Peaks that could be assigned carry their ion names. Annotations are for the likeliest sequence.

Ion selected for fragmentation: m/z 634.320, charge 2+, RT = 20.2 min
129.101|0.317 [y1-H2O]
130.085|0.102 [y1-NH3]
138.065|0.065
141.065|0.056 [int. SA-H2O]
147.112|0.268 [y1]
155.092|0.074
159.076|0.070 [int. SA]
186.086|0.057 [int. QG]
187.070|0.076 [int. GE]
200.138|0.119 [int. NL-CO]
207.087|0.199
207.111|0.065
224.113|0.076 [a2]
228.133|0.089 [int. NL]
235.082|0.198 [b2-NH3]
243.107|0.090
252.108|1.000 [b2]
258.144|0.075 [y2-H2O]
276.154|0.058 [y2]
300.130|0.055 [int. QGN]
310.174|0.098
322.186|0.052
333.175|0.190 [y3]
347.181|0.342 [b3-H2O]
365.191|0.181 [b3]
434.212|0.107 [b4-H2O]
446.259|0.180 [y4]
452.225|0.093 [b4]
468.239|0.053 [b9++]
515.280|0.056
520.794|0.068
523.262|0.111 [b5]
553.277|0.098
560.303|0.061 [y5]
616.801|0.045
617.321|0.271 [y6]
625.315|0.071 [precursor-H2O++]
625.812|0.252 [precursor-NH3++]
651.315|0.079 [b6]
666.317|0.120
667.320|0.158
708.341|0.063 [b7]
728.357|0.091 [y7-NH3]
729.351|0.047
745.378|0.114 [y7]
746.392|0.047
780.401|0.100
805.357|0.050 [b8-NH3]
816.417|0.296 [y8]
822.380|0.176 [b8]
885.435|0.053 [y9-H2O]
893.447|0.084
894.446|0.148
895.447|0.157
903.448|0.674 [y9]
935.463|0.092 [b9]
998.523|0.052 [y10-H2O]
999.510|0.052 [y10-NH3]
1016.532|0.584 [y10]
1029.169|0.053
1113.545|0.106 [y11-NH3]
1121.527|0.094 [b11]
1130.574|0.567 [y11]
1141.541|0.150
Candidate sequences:
1) HNLSAQGNLGEK [99%]
Theoretical neutral mass: 1266.6317 Da
Share of listed intensity explained: 80%
Protein match: SusC-like TonB-dependent receptor (Fjoh_4814, A5FAF5)
Residues: 340-351
Taxon: Flavobacterium johnsoniae
Precursor neutral mass: 1266.625 Da

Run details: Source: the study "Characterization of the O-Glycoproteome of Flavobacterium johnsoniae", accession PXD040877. The sample was sourced from Flavobacterium johnsoniae UW101. Recorded for this sample: strain: UW101; material: soluble fraction; extract: SDS-PAGE gel bands, trypsin digest. The protein sample was treated with trypsin for digestion. Data were collected on Orbitrap Fusion Lumos.